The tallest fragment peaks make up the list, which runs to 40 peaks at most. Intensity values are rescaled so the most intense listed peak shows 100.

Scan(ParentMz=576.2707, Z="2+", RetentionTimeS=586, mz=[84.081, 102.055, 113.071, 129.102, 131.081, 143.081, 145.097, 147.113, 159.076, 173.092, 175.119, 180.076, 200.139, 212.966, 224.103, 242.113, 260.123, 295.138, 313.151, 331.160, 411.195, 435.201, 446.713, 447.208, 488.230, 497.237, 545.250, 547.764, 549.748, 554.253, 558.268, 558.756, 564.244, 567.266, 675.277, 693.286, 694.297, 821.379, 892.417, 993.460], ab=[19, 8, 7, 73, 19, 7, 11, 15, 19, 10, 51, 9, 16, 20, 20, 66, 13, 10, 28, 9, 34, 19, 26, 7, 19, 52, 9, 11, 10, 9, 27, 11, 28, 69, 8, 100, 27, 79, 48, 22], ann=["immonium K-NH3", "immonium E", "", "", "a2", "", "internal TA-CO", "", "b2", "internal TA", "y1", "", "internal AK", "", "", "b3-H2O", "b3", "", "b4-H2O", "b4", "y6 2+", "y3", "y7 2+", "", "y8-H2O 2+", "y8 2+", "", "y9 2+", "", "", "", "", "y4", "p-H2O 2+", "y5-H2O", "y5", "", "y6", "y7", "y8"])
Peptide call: GTTAKEEMER
Confidence: 0.99
Molecular formula: C45H78N14O19S; Monoisotopic mass: 1150.5288 Da; Explained intensity: 75%; Cleavages seen: 8 of 9; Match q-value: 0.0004; Termini: one end was not made by the enzyme; Order not shown by the fragments: M8-E9

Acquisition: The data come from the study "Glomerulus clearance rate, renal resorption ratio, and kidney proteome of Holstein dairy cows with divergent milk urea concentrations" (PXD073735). The origin of the sample is Bos taurus. Experimental condition: strain: German Holstein; material: kidney cortex and medulla; medium: total mixed ration, 15% crude protein. enzyme=trypsin. Run on Q Exactive HF.